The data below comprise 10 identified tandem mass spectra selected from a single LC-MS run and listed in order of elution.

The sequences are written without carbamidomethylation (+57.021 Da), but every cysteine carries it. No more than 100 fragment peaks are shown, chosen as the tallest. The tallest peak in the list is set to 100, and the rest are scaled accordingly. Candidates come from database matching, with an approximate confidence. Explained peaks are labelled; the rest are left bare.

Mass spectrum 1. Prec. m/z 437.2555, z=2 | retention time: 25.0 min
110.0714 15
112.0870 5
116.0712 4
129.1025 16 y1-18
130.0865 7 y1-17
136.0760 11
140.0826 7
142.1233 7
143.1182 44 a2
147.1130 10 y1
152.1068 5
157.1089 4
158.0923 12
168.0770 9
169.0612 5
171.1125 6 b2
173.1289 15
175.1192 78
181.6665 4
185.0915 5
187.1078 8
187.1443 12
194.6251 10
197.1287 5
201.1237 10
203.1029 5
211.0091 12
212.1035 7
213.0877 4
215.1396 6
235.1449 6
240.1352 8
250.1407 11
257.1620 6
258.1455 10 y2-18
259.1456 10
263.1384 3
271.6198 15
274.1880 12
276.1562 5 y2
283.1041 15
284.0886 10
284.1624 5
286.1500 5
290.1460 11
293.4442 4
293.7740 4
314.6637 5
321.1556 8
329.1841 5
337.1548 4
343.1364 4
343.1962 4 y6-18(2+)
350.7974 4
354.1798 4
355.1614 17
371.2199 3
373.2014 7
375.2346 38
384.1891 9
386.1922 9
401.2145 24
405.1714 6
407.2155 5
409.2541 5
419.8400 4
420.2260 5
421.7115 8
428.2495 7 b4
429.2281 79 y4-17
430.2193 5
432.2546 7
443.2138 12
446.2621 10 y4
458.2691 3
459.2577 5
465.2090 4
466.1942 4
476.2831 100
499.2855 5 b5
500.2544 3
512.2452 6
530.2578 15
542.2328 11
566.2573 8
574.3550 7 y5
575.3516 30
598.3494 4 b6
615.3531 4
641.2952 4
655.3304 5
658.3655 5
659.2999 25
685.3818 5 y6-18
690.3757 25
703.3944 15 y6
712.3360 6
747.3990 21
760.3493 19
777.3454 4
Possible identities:
#1 GIEKAVEK - 99%
Calculated mass: 872.4967 Da; Order not fixed by the main ion series: G1-I2
Likely also present: QGDVTTVR (2+), giving y1 175.1192, y2 274.1880, y3 375.2346, y4 476.2831, y5 575.3516, y6 690.3757, y7 747.3990

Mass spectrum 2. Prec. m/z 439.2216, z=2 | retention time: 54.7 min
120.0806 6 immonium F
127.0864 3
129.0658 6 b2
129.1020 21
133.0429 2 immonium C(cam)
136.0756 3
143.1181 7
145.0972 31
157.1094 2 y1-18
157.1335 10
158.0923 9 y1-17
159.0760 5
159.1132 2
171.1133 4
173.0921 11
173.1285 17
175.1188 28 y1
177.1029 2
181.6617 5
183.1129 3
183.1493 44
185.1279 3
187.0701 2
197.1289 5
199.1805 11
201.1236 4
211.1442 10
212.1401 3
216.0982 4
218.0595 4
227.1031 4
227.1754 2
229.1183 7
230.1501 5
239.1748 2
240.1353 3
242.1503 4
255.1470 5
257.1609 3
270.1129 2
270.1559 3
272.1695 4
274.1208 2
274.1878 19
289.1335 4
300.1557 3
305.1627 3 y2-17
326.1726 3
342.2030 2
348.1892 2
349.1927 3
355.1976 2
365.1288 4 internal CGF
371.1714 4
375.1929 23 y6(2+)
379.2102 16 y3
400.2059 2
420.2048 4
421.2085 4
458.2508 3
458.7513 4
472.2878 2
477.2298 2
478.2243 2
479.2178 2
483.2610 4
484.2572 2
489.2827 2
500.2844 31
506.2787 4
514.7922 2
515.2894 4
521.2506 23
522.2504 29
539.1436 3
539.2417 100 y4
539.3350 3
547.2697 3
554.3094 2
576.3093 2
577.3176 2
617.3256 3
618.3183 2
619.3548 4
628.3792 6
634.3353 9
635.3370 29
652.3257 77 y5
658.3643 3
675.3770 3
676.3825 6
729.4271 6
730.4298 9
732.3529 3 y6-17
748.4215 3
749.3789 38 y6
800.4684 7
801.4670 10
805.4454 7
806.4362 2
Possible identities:
#1 GAPLCGFR - 99%
Calculated mass: 876.4276 Da; Order not fixed by the main ion series: G1-A2, G6-F7
Likely also present: TAILDATKPEVR (3+), giving b2 173.0921, y2 274.1878, y4 500.2844, y5 628.3792, y6 729.4271, y7 800.4684

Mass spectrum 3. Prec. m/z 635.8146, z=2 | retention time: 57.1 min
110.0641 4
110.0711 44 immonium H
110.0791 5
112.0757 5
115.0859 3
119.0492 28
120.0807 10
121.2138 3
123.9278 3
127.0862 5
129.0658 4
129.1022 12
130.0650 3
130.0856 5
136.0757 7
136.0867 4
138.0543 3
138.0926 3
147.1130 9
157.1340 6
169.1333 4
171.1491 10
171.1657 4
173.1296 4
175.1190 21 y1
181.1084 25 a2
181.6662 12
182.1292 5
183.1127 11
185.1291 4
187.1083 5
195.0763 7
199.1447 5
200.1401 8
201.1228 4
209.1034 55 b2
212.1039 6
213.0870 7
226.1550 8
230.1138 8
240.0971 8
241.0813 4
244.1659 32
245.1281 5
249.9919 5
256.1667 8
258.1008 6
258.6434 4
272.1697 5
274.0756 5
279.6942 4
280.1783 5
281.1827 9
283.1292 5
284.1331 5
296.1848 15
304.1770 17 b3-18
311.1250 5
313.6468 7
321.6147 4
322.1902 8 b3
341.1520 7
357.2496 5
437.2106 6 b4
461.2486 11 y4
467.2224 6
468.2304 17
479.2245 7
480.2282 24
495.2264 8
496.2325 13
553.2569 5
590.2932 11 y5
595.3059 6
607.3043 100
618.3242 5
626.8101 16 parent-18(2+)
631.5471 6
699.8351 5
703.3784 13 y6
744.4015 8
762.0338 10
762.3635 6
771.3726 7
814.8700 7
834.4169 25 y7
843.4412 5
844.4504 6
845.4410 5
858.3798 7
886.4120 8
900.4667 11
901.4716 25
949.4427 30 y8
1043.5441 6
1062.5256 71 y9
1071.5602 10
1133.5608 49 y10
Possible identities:
#1 HALDMLEQTGR - 99%
Calculated mass: 1269.6136 Da; Order not fixed by the main ion series: Q8-G10

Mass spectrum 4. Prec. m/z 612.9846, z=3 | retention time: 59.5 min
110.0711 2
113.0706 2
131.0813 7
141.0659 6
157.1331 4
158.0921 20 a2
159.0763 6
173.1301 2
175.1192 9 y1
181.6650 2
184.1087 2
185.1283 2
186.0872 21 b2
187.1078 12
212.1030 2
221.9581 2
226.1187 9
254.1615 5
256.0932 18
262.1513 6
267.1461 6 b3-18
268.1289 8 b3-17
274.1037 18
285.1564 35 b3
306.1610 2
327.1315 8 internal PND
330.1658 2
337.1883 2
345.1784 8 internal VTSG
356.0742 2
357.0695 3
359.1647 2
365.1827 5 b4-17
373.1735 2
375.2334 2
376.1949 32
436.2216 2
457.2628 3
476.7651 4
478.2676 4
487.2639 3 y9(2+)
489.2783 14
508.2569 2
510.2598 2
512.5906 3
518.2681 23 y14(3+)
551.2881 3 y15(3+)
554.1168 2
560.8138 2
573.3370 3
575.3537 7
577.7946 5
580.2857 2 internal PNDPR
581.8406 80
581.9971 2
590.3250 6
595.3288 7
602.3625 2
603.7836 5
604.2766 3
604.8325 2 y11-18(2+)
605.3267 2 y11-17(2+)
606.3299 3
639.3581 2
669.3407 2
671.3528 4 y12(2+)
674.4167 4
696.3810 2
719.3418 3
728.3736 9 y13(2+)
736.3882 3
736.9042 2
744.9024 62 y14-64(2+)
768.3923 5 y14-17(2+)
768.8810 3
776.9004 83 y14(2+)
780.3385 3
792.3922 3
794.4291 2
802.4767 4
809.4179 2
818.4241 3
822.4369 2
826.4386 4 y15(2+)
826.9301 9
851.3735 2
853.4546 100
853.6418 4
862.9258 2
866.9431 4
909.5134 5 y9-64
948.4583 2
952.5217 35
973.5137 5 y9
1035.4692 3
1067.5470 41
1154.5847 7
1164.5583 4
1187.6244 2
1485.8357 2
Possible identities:
#1 NAVPNDPRPPM[Oxidation]VTSGLR - 90%
Calculated mass: 1835.9312 Da; Order not fixed by the main ion series: N1-A2, D6-R8, P9-L16

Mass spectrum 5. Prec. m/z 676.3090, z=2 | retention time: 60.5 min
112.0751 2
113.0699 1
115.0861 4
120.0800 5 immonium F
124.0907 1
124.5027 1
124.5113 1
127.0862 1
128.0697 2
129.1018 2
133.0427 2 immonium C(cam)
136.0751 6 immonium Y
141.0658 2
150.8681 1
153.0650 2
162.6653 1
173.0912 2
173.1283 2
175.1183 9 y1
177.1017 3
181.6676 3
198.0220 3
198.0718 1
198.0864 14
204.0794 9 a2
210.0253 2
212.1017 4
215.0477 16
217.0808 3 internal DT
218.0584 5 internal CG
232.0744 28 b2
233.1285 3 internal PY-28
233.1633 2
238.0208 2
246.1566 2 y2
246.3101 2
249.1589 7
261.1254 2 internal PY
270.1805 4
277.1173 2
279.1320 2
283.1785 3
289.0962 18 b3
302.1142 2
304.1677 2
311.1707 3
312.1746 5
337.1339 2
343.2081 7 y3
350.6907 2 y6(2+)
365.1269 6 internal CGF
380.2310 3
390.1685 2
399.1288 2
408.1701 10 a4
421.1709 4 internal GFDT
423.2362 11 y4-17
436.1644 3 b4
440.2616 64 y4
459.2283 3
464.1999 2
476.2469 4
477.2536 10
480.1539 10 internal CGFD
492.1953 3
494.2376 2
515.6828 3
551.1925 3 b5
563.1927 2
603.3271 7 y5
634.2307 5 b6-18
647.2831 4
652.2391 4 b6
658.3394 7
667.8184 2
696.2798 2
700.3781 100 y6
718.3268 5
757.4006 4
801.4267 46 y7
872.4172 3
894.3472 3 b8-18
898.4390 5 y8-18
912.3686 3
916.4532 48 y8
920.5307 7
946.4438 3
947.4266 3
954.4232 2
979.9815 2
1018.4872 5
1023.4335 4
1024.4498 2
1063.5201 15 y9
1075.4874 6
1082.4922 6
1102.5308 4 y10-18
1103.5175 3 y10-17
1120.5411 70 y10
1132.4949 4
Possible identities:
#1 ACGFDTPYPPAR - 99%
Calculated mass: 1350.6027 Da; Order not fixed by the main ion series: A1-C2

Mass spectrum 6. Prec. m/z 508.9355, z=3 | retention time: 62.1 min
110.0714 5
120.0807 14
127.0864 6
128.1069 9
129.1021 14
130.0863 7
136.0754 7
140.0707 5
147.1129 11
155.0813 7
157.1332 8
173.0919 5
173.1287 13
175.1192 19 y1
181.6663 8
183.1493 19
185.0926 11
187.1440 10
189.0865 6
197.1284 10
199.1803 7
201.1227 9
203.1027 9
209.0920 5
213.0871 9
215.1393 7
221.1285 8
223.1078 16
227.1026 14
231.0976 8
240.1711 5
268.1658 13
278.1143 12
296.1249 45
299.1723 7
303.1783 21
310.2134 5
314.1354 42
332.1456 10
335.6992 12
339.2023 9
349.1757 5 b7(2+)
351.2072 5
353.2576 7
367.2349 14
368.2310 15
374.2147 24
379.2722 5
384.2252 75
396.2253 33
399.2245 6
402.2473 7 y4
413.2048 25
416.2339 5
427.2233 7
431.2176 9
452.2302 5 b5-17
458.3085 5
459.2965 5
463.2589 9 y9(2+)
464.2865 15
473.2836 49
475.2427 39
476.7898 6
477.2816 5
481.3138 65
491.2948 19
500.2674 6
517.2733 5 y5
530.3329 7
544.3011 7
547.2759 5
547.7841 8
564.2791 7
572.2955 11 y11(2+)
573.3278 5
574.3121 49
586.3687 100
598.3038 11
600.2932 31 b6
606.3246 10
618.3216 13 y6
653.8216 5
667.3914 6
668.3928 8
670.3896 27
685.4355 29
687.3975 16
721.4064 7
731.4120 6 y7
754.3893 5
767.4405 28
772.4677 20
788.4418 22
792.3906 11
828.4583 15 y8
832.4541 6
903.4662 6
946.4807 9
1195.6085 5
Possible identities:
#1 RPAGSMPPLTDAVGR - 90%
Calculated mass: 1523.7878 Da; Order not fixed by the main ion series: R1-G4, S5-M6, A12-G14
Likely also present: VTETFDYHAAGAIK (3+), giving y1 147.1129, b2 201.1227, b4 431.2176, y5 459.2965, y6 530.3329, y7 667.3914

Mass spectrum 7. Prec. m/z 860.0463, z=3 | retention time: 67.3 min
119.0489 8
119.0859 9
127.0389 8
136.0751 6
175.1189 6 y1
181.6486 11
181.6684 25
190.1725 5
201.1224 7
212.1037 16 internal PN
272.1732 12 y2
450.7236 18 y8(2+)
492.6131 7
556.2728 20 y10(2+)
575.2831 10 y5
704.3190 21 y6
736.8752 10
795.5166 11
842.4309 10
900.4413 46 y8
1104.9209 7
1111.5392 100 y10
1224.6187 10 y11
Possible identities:
#1 ESDQDTAASTTSCLPNPVEESSPR - 90%
Calculated mass: 2577.1137 Da; Order not fixed by the main ion series: E1-C13, P15-N16, P17-V18, E20-S22

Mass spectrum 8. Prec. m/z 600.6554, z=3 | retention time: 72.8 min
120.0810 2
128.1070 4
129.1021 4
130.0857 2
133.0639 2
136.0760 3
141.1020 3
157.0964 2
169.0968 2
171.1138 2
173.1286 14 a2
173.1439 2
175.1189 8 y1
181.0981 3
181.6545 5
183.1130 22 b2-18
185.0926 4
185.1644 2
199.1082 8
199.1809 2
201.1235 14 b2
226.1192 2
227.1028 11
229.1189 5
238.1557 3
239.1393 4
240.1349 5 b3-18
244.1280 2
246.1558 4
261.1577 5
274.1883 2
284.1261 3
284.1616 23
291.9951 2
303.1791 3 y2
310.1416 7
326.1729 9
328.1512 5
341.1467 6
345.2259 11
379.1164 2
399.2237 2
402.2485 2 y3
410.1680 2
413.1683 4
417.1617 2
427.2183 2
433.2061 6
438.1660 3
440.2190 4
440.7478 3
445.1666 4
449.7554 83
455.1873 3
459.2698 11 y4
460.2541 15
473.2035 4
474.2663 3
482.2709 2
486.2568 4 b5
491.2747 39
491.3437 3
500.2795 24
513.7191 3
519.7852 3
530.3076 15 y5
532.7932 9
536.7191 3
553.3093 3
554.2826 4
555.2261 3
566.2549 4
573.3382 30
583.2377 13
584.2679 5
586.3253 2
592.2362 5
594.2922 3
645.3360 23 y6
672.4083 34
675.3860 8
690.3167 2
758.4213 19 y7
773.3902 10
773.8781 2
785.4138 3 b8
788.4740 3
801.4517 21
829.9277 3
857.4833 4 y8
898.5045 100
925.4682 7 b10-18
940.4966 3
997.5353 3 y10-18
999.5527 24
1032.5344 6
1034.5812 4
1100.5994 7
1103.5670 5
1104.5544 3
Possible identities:
#1 ISGVEPTTGTVLDAGVQR - 99%
Calculated mass: 1798.9425 Da; Order not fixed by the main ion series: I1-S2, G3-E5, P6-T8, G9-T10
Likely also present: VTTPEVLDVAR (2+), giving y2 246.1558, y3 345.2259, b4 399.2237, y4 460.2541, y5 573.3382, y6 672.4083, y7 801.4517, y8 898.5045, y9 999.5527, y10 1100.5994

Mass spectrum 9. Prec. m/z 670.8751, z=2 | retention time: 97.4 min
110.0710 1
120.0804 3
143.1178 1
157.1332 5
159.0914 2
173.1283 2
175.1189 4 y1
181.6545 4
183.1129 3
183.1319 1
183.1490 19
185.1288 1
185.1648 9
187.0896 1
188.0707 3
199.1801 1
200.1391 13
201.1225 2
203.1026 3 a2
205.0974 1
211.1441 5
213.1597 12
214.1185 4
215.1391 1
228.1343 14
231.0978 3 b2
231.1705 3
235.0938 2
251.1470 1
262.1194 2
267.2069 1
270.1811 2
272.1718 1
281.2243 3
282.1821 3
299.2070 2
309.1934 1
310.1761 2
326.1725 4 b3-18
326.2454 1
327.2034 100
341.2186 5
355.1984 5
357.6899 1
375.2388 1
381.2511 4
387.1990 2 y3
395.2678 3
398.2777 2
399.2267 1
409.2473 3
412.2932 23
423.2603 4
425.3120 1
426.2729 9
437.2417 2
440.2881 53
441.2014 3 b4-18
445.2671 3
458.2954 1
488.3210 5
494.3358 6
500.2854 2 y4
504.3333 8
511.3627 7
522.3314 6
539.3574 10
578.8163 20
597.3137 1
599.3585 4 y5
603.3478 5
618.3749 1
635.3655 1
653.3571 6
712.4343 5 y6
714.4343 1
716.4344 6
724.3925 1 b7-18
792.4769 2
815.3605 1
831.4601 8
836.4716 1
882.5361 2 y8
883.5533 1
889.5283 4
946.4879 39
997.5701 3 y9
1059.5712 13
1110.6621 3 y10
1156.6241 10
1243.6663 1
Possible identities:
#1 TELDGLIVLPDR - 90%
Calculated mass: 1339.7347 Da; Order not fixed by the main ion series: T1-E2, G5-L6, P10-D11

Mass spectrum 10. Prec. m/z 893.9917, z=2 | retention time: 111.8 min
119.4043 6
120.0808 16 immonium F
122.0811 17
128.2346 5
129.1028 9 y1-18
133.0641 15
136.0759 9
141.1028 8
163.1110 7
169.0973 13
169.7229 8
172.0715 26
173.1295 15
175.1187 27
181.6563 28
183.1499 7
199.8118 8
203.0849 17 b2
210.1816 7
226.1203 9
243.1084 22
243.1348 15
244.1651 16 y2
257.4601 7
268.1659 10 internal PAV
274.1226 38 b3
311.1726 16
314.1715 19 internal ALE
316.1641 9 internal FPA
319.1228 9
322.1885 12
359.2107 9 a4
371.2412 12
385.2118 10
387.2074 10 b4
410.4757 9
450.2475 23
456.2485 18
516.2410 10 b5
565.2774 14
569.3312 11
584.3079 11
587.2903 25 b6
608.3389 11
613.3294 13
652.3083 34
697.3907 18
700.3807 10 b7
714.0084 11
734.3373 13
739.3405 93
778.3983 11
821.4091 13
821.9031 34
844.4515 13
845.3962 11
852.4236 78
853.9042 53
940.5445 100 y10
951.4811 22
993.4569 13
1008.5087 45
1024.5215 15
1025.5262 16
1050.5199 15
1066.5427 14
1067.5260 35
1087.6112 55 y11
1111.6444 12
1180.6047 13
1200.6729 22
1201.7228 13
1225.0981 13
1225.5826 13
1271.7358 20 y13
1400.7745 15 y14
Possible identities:
#1 MAALEALFPAVTASGIPK - 90%
Calculated mass: 1785.9699 Da; Order not fixed by the main ion series: M1-A2, P9-I16, P17-K18

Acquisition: The sample material stems from Mycobacterium tuberculosis H37Rv. Digestion of the proteins employed trypsin. MS/MS acquired on Orbitrap Eclipse.